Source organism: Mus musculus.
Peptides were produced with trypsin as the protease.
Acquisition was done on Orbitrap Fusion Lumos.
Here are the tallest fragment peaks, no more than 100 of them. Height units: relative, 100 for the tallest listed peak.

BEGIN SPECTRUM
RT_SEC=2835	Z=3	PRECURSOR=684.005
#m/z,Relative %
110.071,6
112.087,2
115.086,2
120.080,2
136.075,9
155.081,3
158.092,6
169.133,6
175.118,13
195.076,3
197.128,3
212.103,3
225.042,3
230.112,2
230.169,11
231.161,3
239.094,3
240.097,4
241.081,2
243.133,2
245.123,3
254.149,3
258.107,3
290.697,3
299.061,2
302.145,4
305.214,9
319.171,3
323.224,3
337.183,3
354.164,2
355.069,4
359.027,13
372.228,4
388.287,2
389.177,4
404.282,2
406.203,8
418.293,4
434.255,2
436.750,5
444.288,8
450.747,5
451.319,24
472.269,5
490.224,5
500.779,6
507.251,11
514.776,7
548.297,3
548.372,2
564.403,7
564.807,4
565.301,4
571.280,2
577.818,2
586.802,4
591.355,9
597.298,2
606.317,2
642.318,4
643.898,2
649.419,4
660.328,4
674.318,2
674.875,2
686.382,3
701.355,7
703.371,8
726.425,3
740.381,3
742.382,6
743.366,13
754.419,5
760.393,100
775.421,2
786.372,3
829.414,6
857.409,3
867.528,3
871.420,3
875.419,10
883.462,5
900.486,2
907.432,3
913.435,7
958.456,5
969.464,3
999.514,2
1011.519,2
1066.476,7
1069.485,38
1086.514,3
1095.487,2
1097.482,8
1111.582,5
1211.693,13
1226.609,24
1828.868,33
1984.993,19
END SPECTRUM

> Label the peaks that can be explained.
immonium R-NH3: 112.087
immonium F: 120.080
immonium Y: 136.075
y(1)-NH3: 158.092
y(1): 175.118
b(1)++: 231.161
y(2)-NH3: 245.123
int(GPV): 254.149
y(3)-NH3: 302.145
tag ion: 305.214
y(3): 319.171
y(4)-NH3: 389.177
y(4): 406.203
b(4)++: 450.747
y(5)-NH3: 490.224
y(5): 507.251
b(5)++: 514.776
b(2)-NH3: 591.355
y(6): 606.317
b(8)++: 674.318
y(7): 703.371
y(8)-H2O: 742.382
y(8)-NH3: 743.366
b(3)-NH3: 754.419
y(8): 760.393
y(9)-H2O: 857.409
y(9): 875.419
b(4)-NH3: 883.462
b(4): 900.486
y(10)-CH4SO: 958.456
b(5)-NH3: 1011.519
y(11)-CH4SO: 1086.514
b(6)-CH4SO: 1111.582
b(7)-CH4SO: 1226.609

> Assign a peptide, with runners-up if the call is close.
[+304.2071]-RFYEQM[+15.9949]N[+0.9840]GPVTSGSR (0.99)

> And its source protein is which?
Elongation factor 1-delta (Eef1d, P57776), residues 24 to 38.

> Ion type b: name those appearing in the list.
b1, b4, b5 and b8.

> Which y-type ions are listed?
y1, y3, y4, y5, y6, y7, y8 and y9.

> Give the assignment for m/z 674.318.
m/z 674.318 is due to b(8)++, that is, the first 8 residues (RFYEQMNG), charge 2+.